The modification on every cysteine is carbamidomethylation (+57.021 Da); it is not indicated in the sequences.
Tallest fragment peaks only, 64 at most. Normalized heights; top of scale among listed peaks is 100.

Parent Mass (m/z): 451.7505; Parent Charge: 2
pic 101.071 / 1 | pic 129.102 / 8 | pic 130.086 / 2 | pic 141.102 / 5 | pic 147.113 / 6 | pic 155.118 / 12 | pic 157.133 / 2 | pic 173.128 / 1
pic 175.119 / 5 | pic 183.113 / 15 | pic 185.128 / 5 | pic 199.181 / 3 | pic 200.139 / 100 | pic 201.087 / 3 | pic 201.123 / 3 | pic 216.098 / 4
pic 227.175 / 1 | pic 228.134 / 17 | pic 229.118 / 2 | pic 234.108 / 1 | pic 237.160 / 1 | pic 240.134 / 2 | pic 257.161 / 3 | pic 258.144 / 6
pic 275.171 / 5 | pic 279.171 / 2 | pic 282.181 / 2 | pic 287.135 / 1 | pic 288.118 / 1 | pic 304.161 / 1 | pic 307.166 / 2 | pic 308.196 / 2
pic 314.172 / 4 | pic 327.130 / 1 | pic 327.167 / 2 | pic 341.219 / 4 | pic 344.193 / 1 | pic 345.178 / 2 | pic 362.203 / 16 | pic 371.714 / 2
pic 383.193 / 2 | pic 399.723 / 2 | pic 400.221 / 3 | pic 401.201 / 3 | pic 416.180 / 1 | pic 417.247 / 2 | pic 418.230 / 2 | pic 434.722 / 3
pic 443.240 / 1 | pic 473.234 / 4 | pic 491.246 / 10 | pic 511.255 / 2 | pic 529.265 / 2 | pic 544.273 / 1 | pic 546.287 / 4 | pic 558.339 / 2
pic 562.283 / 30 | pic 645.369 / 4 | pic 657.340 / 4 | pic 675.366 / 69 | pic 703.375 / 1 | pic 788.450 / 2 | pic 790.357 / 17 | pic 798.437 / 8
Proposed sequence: NILAESQK (prob. 0.99)
Modified residues: none | Precursor error: -0.5 ppm | Explained intensity: 73% | Order taken from the database: none
What each peak is: 101.071 immonium Q, 129.102 y1-18, 130.086 y1-17, 147.113 y1, 157.133 internal LA-28, 185.128 internal LA, 199.181 internal IL-28, 200.139 a2, 201.087 internal AE, 216.098 internal SQ, 227.175 internal IL, 228.134 b2, 257.161 y2-18, 258.144 y2-17, 275.171 y2, 288.118 internal AES, 314.172 internal LAE, 341.219 b3, 344.193 y3-18, 345.178 y3-17, 362.203 y3, 401.201 internal LAES, 416.180 internal AESQ, 443.240 prec-17(2+), 473.234 y4-18, 491.246 y4, 544.273 y5-18, 562.283 y5, 675.366 y6, 788.450 y7

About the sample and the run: Conditions of this sample: run type: standard. MS2 fragmentation method: HCD. No biological sample was used; the peptides were synthesised.